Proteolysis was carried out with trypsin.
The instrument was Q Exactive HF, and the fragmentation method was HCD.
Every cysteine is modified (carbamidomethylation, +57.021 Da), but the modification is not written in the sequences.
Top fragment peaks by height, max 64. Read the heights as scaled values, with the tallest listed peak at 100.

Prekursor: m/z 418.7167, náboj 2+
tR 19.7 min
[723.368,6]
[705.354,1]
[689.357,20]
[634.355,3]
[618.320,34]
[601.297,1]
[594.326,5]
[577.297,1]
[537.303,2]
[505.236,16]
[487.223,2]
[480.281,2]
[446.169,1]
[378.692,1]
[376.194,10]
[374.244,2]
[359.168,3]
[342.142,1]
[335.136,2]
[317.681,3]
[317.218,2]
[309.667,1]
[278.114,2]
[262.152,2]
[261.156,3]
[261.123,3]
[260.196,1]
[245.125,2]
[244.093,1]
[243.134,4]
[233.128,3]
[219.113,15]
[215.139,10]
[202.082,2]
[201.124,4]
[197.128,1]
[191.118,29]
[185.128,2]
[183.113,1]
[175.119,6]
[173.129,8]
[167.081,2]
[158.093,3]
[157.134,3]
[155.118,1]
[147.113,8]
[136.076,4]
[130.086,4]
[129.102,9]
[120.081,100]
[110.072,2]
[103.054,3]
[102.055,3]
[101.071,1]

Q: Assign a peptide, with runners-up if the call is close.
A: FALENSR
Reliability: 99%
Other candidates: n/a

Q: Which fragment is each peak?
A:
ion	m/z
y1	175.119
y2	262.152
y3	376.194
y4	505.236
y5	618.320
y5++	309.667
y6	689.357
b2	219.113
y1-NH3	158.093
y2-NH3	245.125
y3-NH3	359.168
y4-H2O	487.223
y5-NH3	601.297
a2	191.118
internal AL-CO	157.134
internal AL	185.128
internal NS	202.082
internal LE-CO	215.139
internal LE	243.134
internal EN	244.093
Imm-E	102.055
Imm-F	120.081

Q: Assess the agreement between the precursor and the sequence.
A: Referenced to the computed m/z of 418.7167, the error is 0.0 ppm.

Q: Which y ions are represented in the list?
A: y1, y2, y3, y4, y5 and y6.

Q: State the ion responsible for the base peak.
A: The ion Imm-F accounts for m/z 120.081: the immonium ion of phenylalanine.

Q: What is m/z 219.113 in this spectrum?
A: Assignment for m/z 219.113: b2, i.e. the first 2 residues (FA), charge 1+.